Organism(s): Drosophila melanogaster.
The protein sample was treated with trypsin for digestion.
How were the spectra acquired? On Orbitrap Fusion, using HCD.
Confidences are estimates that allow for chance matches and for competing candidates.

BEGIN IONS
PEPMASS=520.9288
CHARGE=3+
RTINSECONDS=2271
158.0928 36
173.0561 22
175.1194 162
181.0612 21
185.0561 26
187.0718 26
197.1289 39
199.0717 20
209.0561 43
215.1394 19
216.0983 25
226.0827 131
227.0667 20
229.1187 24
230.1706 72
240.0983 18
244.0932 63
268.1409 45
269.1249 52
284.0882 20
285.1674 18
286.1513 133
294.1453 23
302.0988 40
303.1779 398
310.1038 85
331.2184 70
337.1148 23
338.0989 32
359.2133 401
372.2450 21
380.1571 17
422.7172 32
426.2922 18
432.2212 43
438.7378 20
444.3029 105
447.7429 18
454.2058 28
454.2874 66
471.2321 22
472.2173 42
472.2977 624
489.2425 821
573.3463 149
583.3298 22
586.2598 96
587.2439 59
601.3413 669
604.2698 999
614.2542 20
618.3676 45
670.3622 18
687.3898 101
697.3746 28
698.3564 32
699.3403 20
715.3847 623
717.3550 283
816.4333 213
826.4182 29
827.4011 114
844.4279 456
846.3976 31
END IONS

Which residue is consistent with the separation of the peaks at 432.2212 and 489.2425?
The interval measures 57.0213 and matches glycine (G), residue mass 57.0215.

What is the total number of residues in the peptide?
It has 11 residues.

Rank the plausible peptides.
{"[+229.1629]-ELENELDGEQR": 0.99}

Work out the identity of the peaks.
175.1194 (y1); 303.1779 (y2); 432.2212 (y3); 489.2425 (y4); 604.2698 (y5); 717.3550 (y6); 846.3976 (y7); 359.2133 (b1); 472.2977 (b2); 601.3413 (b3); 715.3847 (b4); 844.4279 (b5); 158.0928 (y1-NH3); 285.1674 (y2-H2O); 286.1513 (y2-NH3); 471.2321 (y4-H2O); 472.2173 (y4-NH3); 586.2598 (y5-H2O); 587.2439 (y5-NH3); 699.3403 (y6-H2O); 454.2874 (b2-H2O); 583.3298 (b3-H2O); 697.3746 (b4-H2O); 698.3564 (b4-NH3); 826.4182 (b5-H2O); 827.4011 (b5-NH3); 331.2184 (a1); 444.3029 (a2); 573.3463 (a3); 687.3898 (a4); 816.4333 (a5); 173.0561 (int. DG); 187.0718 (int. GE); 216.0983 (int. EN-CO); 226.0827 (int. EN-H2O); 229.1187 (int. LD); 244.0932 (int. EN); 284.0882 (int. DGE-H2O); 302.0988 (int. DGE); 230.1706 (intact tag)